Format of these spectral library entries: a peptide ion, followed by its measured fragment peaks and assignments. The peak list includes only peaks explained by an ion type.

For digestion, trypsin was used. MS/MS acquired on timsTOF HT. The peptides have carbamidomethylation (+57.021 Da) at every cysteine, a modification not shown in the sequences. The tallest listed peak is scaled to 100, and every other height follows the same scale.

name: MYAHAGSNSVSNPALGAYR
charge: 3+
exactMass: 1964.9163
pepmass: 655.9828
mzs: [338.183, 460.188, 466.241, 544.237, 574.246, 579.326, 601.258, 610.261, 650.306, 650.368, 658.784, 747.416, 827.406, 861.464, 891.383, 901.365, 919.369, 931.472, 948.491, 990.447, 1000.436, 1018.444, 1087.456, 1105.479, 1202.504, 1219.533, 1483.681]
intensities: [6, 11, 34, 5, 4, 32, 7, 5, 29, 15, 4, 100, 7, 9, 5, 15, 10, 4, 21, 19, 3, 9, 4, 17, 9, 3, 6]
label: ["y2", "b9^2+", "y4", "b11-H2O^2+", "b5", "y5", "b12-H2O^2+", "b12^2+", "precursor-NH3^3+", "y6", "b13^2+", "y7", "y17-H2O^2+", "y8", "a9", "b9-H2O", "b9", "y9-NH3", "y9", "a10", "b10-H2O", "b10", "b11-H2O", "b11", "b12-NH3", "b12", "b15-NH3"]
How sure: 99%

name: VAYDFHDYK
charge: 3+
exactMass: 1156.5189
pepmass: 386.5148
mzs: [310.178, 400.161, 412.681, 494.213, 515.187, 529.731, 824.356]
intensities: [44, 13, 14, 14, 34, 13, 100]
label: ["y2", "internal-DFH", "y6^2+", "y7^2+", "internal-DFHD", "y8^2+", "y6"]
How sure: 99%